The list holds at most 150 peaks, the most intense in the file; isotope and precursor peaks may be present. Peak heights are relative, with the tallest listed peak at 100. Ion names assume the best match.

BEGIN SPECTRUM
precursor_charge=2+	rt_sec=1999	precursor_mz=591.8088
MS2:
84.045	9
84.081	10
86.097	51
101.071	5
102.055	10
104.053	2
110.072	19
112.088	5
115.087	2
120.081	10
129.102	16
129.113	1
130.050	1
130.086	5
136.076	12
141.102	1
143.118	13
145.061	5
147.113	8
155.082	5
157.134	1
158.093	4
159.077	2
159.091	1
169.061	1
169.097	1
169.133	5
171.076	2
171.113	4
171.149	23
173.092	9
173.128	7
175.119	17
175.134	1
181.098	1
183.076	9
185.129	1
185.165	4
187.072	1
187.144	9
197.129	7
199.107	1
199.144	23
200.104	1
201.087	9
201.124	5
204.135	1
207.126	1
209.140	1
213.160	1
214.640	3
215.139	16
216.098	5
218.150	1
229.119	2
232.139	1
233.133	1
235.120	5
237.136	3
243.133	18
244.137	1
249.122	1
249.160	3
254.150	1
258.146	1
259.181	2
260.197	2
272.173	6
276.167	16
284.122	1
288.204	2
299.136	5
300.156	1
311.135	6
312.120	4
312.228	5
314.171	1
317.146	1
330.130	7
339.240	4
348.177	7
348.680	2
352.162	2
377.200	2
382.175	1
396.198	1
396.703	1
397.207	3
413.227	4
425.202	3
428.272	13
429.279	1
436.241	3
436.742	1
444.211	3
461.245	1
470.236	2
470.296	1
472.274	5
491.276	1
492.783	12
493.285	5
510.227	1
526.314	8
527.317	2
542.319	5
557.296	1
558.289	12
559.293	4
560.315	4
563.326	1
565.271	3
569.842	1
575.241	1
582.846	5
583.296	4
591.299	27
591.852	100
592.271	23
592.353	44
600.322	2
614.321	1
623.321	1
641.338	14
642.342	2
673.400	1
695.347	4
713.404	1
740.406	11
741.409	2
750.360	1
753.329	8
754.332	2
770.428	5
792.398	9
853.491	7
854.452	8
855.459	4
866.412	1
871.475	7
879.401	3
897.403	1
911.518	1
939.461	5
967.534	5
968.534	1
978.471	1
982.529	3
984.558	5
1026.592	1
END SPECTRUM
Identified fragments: 175.119 (y1), 276.167 (y2), 413.227 (y3), 526.314 (y4), 641.338 (y5), 740.406 (y6), 853.491 (y7), 982.529 (y8), 201.087 (b2), 330.130 (b3), 158.093 (y1-NH3), 396.198 (y3-NH3), 623.321 (y5-H2O), 183.076 (b2-H2O), 312.120 (b3-H2O), 425.202 (b4-H2O), 102.055 (a1), 173.092 (a2), 583.296 (prec-NH3^2), 314.171 (AEL internal), 84.045 (imm. E-H2O), 86.097 (imm. L/I), 110.072 (imm. H), 112.088 (imm. R-NH3), 129.113 (imm. R), 527.317 (y4 iso1), 642.342 (y5 iso1), 741.409 (y6 iso1)
First choice: EAELVDLHTR
Certainty: 0.99
Modified residues: none
Elemental formula: C50H83N15O18
Theoretical neutral mass: 1181.6041 Da
Mass error: -0.8 ppm
Share of listed intensity explained: 25%
Source protein: Uncharacterized protein (MXAN_3785, Q1D5V6)
Residues: 152-161
Protein's organism: Myxococcus xanthus
Measured neutral mass: 1181.603 Da
Stretches of unproven order: E1-A2
Apparently also in the isolation window: VVLTGLGDRPR (2+), giving 199.144 (b2), 272.173 (y2), 312.228 (b3), 428.272 (y3), 470.296 (b5), 600.322 (y5), 713.404 (y6), 770.428 (y7), 871.475 (y8), 984.558 (y9)

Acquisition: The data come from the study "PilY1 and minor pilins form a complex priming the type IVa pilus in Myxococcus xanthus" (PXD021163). organism=Myxococcus xanthus DK 1622. The study asks how PilY1 and four minor pilins contribute to type IVa pilus extension in Myxococcus xanthus. Label-free proteomics was used on whole-cell extracts of cells grown on CTT agar and on pull-downs of tagged PilY1.3 or PilW3 against tagged GFP controls, to find interaction partners within the pilus machine. Conditions of this sample: strain: DK1622 derivative. For digestion, trypsin was used. The peptides were measured on Q Exactive.